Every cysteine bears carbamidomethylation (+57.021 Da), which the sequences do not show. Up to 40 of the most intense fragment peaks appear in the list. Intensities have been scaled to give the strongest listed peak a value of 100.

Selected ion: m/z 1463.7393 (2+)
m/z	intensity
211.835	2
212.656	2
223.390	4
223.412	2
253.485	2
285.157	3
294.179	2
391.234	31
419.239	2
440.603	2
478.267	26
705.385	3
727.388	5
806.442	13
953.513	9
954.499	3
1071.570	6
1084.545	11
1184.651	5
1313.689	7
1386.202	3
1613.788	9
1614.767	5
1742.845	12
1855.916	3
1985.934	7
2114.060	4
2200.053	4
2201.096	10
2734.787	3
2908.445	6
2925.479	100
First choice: GVAGIESLSKELEGQCALMFTNISPFK 90%
Chemical formula: C129H208N32O41S2 | Calculated monoisotopic mass: 2925.4616 Da | Intensity explained: 49% | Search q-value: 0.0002 | Protein match: Large ribosomal subunit protein uL10 (rpl10p, A0A060HH77) | Location: 77-103 | Taxon: Nitrososphaera viennensis | Measured neutral mass: 2925.464 Da | Order taken from the database: G1-G4, I5-L8, S9-E11, G14-L18, N22-I23, F26-K27
Marked peaks: {"294.179": "y2+ +FK", "391.234": "y3+ +P", "478.267": "y4+ +S", "705.385": "y6+ +NI", "806.442": "y7+ +T", "953.513": "y8+ +F", "1084.545": "y9+ +M", "1613.788": "y14+", "1742.845": "y15+ +E", "1855.916": "y16+ +L", "2200.053": "y19+ +SKE", "285.157": "b4+", "727.388": "b8+", "1071.570": "b11+ +SKE", "1184.651": "b12+ +L", "1313.689": "b13+ +E"}

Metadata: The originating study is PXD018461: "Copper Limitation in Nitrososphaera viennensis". Species: Nitrososphaera viennensis EN76. The sample: strain: EN76; material: cells; treatment: copper limitation (TETA chelator); time: 13 days; extract: TRIzol protein extract. The proteins underwent trypsin digestion. Measurements were performed with Q Exactive Plus as the instrument. Charge deconvolution was applied to those fragments whose charge was readable.